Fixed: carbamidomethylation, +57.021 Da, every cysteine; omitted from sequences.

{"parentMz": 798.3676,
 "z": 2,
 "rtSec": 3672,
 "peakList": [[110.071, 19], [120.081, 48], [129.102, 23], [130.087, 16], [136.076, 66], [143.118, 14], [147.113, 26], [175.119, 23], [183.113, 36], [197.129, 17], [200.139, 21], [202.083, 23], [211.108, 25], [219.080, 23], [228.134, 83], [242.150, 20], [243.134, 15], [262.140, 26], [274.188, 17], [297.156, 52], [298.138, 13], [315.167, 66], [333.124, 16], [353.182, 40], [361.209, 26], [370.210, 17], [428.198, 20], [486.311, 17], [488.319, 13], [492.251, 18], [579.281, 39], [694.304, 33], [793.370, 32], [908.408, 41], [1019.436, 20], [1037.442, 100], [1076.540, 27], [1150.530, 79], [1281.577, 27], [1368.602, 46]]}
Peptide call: LNSMIEDVDSMVDK
Estimated probability: 99%
Modified residues: none; Error: -0.8 ppm; Share of listed intensity explained: 71%; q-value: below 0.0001
Annotation: 129.10 is y1-18; 130.09 is y1-17; 147.11 is y1; 200.14 is a2; 202.08 is internal NS; 211.11 is b2-17; 219.08 is internal SM; 228.13 is b2; 243.13 is internal IE; 262.14 is y2; 297.16 is b3-18; 298.14 is b3-17; 315.17 is b3; 333.12 is internal NSM; 361.21 is y3; 428.20 is b4-18; 492.25 is y4; 579.28 is y5; 694.30 is y6; 793.37 is y7; 908.41 is y8; 1019.44 is y9-18; 1037.44 is y9; 1150.53 is y10; 1281.58 is y11; 1368.60 is y12

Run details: Cleaved with trypsin. The experiment used HCD for fragmentation.